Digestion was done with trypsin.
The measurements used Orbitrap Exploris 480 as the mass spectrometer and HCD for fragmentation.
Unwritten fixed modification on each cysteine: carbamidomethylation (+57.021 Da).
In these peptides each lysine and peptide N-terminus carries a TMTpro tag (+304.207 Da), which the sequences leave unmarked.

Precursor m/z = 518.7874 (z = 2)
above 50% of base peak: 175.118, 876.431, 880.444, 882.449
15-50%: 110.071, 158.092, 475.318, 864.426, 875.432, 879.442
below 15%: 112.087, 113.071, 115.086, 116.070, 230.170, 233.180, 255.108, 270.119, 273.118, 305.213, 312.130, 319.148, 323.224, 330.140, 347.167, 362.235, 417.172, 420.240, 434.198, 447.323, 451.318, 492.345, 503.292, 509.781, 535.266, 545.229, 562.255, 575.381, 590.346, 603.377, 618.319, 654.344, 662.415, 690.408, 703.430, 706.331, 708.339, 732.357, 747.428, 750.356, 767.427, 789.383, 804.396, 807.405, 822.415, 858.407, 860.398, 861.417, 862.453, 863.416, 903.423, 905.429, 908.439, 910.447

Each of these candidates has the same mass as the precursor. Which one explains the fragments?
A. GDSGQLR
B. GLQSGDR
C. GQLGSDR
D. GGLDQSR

Option B: GLQSGDR. Matches among the b and y ions: 3 for A, 10 for B, 6 for C and 4 for D.

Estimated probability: 99%
Identified fragments:
112.087 Imm-R-NH3
158.092 y1-NH3
175.118 y1
273.118 y2-NH3
305.213 intact tag
330.140 y3-NH3
347.167 y3
362.235 b1
417.172 y4-NH3
434.198 y4
447.323 a2
475.318 b2
509.781 prec-H2O(2+)
545.229 y5-NH3
562.255 y5
575.381 a3
603.377 b3
662.415 a4
690.408 b4
747.428 b5
862.453 b6